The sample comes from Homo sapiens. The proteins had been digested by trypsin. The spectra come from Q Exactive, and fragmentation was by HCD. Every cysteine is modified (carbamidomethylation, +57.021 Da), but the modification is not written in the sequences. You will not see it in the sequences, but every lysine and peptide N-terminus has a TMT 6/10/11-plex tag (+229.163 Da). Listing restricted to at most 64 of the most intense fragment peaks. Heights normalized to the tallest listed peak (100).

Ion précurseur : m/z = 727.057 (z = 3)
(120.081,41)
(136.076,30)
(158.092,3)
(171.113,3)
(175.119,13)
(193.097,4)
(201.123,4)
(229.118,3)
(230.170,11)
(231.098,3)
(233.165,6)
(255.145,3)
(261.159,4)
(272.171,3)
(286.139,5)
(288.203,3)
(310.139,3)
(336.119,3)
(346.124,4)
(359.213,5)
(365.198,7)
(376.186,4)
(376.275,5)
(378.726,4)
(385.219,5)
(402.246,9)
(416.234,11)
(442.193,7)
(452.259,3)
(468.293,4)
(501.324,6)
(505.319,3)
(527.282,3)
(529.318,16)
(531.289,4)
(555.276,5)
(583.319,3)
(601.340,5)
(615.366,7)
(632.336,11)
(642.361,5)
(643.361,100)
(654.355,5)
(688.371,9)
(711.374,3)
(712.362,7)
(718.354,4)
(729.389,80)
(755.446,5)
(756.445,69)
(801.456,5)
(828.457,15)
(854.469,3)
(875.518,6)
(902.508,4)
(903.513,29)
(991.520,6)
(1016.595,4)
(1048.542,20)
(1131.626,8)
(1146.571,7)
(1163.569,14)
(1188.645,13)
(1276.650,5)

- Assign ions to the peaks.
  175.119 = y1 +R, 288.203 = y2 +L, 402.246 = y3 +N, 531.289 = y4 +E, 632.336 = y5 +T, 729.389 = y6 +P, 365.198 = y6^2+, 828.457 = y7 +V, 991.520 = y8 +Y, 1048.542 = y9 +G, 1163.569 = y10 +D, 1276.650 = y11 +L, 712.362 = y12^2+ +F, 359.213 = b1 +E, 416.234 = b2 +G, 529.318 = b3 +I, 643.361 = b4 +N, 756.445 = b5 +I, 903.513 = b6 +F, 1016.595 = b7 +L, 1131.626 = b8 +D, 1188.645 = b9 +G, 158.092 = y1-NH3, 385.219 = y3-NH3, 711.374 = y6-H2O, 501.324 = a3, 615.366 = a4, 875.518 = a6, 171.113 = int(GI), 201.123 = int(LD-CO), 229.118 = int(LD), 231.098 = int(TE), 233.165 = int(IF-CO), 261.159 = int(IF), 286.139 = int(LDG), 336.119 = int(DGY), 376.186 = int(FLD), 442.193 = int(PTEN), 555.276 = int(PTENL), 120.081 = F immonium, 136.076 = Y immonium, 230.170 = intact tag

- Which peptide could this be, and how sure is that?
  EGINIFLDGYVPTENLR (99%)

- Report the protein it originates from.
  ATP-binding cassette sub-family E member 1 (ABCE1, P61221), residues 307 to 323.

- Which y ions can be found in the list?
  y1, y2, y3, y4, y5, y6, y7, y8, y9, y10, y11 and y12.

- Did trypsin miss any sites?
  Zero missed sites.